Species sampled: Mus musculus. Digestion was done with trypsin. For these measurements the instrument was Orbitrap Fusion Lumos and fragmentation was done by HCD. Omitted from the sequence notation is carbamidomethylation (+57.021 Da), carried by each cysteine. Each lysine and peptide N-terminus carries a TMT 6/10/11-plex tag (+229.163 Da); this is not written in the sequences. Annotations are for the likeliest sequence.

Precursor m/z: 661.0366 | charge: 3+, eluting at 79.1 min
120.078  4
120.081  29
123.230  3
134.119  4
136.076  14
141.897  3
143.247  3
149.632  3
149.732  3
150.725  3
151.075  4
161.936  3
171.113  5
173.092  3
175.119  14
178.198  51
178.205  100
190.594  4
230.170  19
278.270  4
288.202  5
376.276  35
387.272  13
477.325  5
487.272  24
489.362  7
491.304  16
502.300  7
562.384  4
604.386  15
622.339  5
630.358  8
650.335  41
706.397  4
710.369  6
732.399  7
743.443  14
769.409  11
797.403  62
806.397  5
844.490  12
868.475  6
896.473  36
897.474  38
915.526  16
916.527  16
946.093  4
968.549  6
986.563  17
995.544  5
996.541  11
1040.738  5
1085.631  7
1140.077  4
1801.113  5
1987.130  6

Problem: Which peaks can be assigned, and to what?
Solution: y1 +R at 175.119; y2 +I at 288.202; y3 +V at 387.272; y4 +D at 502.300; y5 +Q at 630.358; y6 +L at 743.443; y7 +T at 844.490; y8 +A at 915.526; y9 +A at 986.563; y10 +V at 1085.631; b2 +QE at 487.272; b3 +Y at 650.335; b4 +F at 797.403; b5 +V at 896.473; b6 +V at 995.544; y9-H2O at 968.549; a3 at 622.339; a4 at 769.409; a5 at 868.475; internal-VA at 171.113; internal-AT at 173.092; imm(F) at 120.081; imm(Y) at 136.076; whole tag at 230.170; b5 M+1 at 897.474; y8 M+1 at 916.527

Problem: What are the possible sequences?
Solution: QEYFVVAATLQDVIR [99%]